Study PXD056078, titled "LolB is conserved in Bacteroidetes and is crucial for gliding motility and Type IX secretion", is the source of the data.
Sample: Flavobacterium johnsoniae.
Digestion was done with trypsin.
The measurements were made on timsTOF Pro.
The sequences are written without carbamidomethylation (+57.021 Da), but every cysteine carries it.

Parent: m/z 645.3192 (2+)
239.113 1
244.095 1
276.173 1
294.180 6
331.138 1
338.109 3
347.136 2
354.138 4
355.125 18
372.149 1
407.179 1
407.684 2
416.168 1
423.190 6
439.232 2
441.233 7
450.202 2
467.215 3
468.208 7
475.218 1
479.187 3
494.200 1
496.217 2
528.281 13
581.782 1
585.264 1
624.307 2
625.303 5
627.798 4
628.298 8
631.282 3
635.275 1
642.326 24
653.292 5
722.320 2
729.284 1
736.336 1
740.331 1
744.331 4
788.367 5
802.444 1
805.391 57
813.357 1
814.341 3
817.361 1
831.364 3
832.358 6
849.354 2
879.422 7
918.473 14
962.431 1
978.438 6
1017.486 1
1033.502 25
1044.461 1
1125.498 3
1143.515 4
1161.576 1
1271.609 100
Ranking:
1) QQDIYNSFFK (highly likely, 90%)
Modified residues: none | Molecular formula: C60H84N14O18 | Share of listed intensity explained: 53% | Bond coverage: 7 of 9 | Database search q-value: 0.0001 | Observed mass: 1288.624 Da
Identified fragments:
* 239.113 = b2-H2O
* 244.095 = int. QD
* 276.173 = y2-H2O
* 294.180 = y2
* 354.138 = b3-H2O
* 355.125 = b3-NH3
* 372.149 = b3
* 468.208 = b4-NH3
* 496.217 = int. NSFF
* 528.281 = y4
* 625.303 = y5-NH3
* 642.326 = y5
* 744.331 = b6-H2O
* 788.367 = y6-NH3
* 805.391 = y6
* 831.364 = b7-H2O
* 832.358 = b7-NH3
* 918.473 = y7
* 978.438 = b8-H2O
* 1033.502 = y8
* 1125.498 = b9-H2O
* 1143.515 = b9